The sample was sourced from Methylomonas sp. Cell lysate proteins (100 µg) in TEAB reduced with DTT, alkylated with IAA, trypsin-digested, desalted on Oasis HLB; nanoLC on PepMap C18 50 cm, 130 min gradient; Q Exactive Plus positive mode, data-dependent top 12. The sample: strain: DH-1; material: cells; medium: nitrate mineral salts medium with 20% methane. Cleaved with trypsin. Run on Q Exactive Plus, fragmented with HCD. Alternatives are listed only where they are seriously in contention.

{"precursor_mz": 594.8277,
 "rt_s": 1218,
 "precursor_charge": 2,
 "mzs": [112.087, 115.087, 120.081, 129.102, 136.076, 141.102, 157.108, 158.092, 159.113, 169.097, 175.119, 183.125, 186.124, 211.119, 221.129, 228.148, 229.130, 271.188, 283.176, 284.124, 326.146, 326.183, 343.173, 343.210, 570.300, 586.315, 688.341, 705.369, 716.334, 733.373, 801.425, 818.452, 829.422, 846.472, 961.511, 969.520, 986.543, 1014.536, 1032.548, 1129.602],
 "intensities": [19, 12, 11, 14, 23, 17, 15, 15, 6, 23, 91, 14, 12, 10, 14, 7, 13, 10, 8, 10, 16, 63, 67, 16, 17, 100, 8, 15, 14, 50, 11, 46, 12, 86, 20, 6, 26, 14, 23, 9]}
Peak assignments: R-NH3 immonium at 112.087; Y immonium at 136.076; int(PA-CO) at 141.102; y_1-H2O+ at 157.108; y_1-NH3+ at 158.092; int(PA) at 169.097; y_1+ at 175.119; b_2-NH3+ at 211.119; b_2+ at 228.148; y_2-NH3+ at 229.130; b_3-NH3+ at 326.146; y_3-NH3+ at 326.183; b_3+ at 343.173; y_3+ at 343.210; b_6+ at 570.300; p-NH3++ at 586.315; b_7-NH3+ at 716.334; b_8-NH3+ at 829.422; y_9+ at 961.511; a_10+ at 986.543; b_10+ at 1014.536; y_10+ at 1032.548
Shortlist:
#1 RADLGGYLPAR, probability 99%
Mods: none; Molecular formula: C52H85N17O15; Precursor mass error: -0.2 ppm; Explained intensity: 64%; Backbone bonds with an ion: 6 of 10; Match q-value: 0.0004; From protein: Pyruvate dehydrogenase E1 component (aceE, A0A291IPE1); Protein positions: 457-467; Residues whose order the peaks leave open: L4-G6, Y7-L8, P9-A10